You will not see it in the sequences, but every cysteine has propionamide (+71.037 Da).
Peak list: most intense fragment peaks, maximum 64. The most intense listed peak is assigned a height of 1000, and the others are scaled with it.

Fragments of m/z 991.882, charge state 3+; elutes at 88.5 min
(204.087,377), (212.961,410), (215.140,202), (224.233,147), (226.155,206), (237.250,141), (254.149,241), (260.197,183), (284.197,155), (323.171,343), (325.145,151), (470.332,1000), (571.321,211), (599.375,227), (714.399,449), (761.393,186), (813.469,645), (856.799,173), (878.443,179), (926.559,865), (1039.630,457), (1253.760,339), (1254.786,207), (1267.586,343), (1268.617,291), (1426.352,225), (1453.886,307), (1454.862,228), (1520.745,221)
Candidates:
* ALVGTFMSALEM[+15.9949]PGVSLTLLLVDEPLLK [85%]
Mods: oxidation on M12; Matched intensity: 62%; Bond coverage: 11 of 27; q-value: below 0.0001; Protein match: Triokinase/FMN cyclase (TKFC, Q58DK4); Protein positions: 298-325; Species: Bos taurus; Neutral mass: 2972.624 Da; Order not shown by the fragments: A1-V3, G4-A9, L10-V15, S16-L17, T18-L19, P25-L26, L27-K28
Marked peaks:
470.332: y4
926.559: y8
813.469: y7
1039.630: y9
714.399: y6
1253.760: y11
1453.886: y13
254.149: int PGV
599.375: y5
1520.745: b15
571.321: b6-18
215.140: int LT
260.197: y2
878.443: b9
284.197: b3

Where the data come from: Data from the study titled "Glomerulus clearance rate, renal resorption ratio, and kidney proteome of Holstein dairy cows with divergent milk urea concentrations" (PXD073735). The material is from Bos taurus. Sample conditions: strain: German Holstein; material: kidney cortex and medulla; medium: total mixed ration, 15% crude protein. Digested with trypsin. Spectrometer: Q Exactive HF.